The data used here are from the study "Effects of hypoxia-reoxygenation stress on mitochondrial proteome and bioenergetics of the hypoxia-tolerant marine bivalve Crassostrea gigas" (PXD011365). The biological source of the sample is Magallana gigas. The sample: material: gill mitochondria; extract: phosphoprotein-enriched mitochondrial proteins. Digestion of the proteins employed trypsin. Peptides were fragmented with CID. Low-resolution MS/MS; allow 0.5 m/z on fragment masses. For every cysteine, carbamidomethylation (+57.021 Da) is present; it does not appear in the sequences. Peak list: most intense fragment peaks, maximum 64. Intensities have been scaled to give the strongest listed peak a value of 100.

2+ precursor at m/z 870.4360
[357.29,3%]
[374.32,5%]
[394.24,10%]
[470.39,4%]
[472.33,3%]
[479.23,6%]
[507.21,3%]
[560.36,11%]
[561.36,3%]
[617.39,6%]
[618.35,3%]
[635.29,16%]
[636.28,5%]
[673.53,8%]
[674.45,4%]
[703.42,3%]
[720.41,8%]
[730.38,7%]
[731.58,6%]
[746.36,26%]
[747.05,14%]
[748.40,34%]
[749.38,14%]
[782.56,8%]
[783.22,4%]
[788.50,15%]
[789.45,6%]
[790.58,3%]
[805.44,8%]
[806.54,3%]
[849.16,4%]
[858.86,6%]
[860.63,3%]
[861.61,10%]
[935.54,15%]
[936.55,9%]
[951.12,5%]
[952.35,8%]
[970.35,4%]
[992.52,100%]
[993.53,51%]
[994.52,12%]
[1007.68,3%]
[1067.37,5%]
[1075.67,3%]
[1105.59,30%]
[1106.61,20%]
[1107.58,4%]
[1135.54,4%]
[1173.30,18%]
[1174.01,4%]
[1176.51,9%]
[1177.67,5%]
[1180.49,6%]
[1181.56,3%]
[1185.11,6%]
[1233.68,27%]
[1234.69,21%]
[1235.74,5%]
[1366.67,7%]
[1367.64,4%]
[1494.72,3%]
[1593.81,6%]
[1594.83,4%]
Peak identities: -
ID: no confident match